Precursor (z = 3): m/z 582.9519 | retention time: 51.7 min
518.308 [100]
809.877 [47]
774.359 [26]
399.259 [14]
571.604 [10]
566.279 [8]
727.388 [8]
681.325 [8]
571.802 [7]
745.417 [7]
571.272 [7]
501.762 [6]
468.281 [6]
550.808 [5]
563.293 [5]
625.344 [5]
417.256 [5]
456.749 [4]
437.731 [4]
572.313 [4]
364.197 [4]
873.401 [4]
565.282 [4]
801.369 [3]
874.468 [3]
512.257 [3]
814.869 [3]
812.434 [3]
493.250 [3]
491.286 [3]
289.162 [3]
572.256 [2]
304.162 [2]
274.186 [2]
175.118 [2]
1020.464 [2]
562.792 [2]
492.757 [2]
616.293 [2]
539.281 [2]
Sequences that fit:
1) KAGETEEQFFYKNR (confidence 99%)
Formula: C78H115N21O25
Calculated mass: 1745.8373 Da
Precursor error: -2.0 ppm
Intensity explained: 41%
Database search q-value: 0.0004
Measured neutral mass: 1745.834 Da
Labelled peaks: 175.118 y_1 | 289.162 y_2 | 364.197 y_5(2+) | 417.256 y_3 | 437.731 y_6(2+) | 493.250 y_7-NH3(2+) | 501.762 y_7(2+) | 563.293 y_4-NH3 | 566.279 y_8(2+) | 616.293 b_6 | 681.325 y_10(2+) | 727.388 y_5 | 774.359 y_12(2+) | 801.369 y_13-NH3(2+) | 809.877 y_13(2+) | 873.401 b_8 | 1020.464 b_9

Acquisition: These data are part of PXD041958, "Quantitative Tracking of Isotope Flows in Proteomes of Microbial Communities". Experimental condition: organism: acid mine drainage microbial community; material: biofilm; time: time point 0; setting: laboratory bioreactor, 40 °C, aerobic. For digestion, trypsin was used. Mass spectrometer: LTQ Orbitrap Velos. Fragmentation method: CID.